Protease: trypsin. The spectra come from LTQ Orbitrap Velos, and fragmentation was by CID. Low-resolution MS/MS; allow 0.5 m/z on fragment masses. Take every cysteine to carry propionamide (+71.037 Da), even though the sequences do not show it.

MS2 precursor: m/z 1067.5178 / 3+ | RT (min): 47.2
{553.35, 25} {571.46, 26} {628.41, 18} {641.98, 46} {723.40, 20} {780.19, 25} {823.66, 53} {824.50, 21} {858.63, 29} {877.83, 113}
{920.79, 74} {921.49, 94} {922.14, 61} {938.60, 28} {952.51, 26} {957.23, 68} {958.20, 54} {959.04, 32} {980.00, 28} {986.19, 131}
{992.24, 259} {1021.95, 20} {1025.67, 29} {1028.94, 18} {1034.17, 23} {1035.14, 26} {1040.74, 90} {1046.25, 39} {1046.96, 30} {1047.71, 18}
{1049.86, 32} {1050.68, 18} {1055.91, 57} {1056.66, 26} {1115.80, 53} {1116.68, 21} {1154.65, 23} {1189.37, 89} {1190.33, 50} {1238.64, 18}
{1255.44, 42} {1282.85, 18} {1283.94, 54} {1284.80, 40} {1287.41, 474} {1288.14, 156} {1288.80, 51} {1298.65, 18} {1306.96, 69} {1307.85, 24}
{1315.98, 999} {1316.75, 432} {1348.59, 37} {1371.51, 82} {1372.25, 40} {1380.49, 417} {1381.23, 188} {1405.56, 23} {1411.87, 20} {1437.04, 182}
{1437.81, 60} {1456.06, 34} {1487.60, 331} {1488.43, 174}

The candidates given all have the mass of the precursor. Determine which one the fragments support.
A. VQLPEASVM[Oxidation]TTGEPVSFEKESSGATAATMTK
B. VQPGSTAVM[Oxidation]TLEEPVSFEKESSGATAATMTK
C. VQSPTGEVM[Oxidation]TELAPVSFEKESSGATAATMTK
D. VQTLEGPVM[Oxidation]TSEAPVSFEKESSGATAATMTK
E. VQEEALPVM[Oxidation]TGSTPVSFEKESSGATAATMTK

D: VQTLEGPVM[Oxidation]TSEAPVSFEKESSGATAATMTK. For the b and y ions, the match counts are 16 for A, 14 for B, 15 for C, 24 for D and 11 for E.

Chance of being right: 0.99
Identified fragments: 723.40 [y7], 938.60 [y10 +SGA], 1025.67 [y11 +S], 1154.65 [y12 +E], 823.66 [y16++], 957.23 [y19++ +APV], 1115.80 [y22++ +TSE], 1189.37 [y23++ +M[Oxidation]], 1287.41 [y25++ +PV], 1315.98 [y26++ +G], 877.83 [y26+++], 1380.49 [y27++ +E], 1437.04 [y28++ +L], 1487.60 [y29++ +T], 992.24 [y29+++], 571.46 [b5], 628.41 [b6 +G], 1288.80 [b12], 553.35 [b5-H2O], 921.49 [y18++ or y10-NH3], 986.19 [y29-H2O+++ or y29-NH3+++], 1371.51 [y27-H2O++ or y27-NH3++]